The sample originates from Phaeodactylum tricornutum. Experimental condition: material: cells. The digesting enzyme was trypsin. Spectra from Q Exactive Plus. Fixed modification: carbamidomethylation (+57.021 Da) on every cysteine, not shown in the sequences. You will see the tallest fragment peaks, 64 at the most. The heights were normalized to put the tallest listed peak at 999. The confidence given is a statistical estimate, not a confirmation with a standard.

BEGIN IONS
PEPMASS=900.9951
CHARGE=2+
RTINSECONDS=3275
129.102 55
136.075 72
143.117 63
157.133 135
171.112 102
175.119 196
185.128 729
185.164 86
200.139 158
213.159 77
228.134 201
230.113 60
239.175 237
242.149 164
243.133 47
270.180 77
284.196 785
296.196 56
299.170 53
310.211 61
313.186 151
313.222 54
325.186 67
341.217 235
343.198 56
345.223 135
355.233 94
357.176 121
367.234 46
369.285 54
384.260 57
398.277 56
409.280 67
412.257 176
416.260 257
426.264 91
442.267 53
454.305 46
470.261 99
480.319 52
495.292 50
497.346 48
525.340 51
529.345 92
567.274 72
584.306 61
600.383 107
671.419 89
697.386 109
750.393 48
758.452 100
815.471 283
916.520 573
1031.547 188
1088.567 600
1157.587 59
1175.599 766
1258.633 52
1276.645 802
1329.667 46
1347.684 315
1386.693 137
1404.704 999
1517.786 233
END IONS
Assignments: y1 +R at 175.119, y3 +GL at 345.223, y4 +A at 416.260, y5 +I at 529.345, y6 +A at 600.383, y7 +A at 671.419, y8 +S at 758.452, y9 +G at 815.471, y10 +T at 916.520, y11 +D at 1031.547, y12 +G at 1088.567, y13 +S at 1175.599, y14 +T at 1276.645, y15 +A at 1347.684, y16 +G at 1404.704, y17 +L at 1517.786, b2 +LA at 185.128, b3 +V at 284.196, b5 +LG at 454.305, b6 +A at 525.340, y13-H2O at 1157.587, y14-H2O at 1258.633, y15-H2O at 1329.667, y16-H2O at 1386.693, y17-H2O++ at 750.393, a2 at 157.133, a6 at 497.346, internal AV-CO at 143.117, internal AV at 171.112, internal VL-CO at 185.164, internal VL at 213.159, internal GAT at 230.113, internal LGA at 242.149, internal VLG at 270.180, internal AIAG at 313.186, internal AVLG at 341.217, internal LGAT at 343.198, internal IAGL at 355.233
Top candidate: LAVLGATSGDTGSAAIAGLR
Match probability: 99%
Modified residues: none; Elemental formula: C76H133N23O27; Error: +0.8 ppm; Backbone bonds with an ion: 17 of 19; From protein: Tryptophan synthase beta chain-like PALP domain-containing protein (PTTT1_LOCUS20347, A0A8J9X3H5); Species: Phaeodactylum tricornutum; Precursor neutral mass: 1799.976 Da; Residues whose order the peaks leave open: L1-A2, G18-L19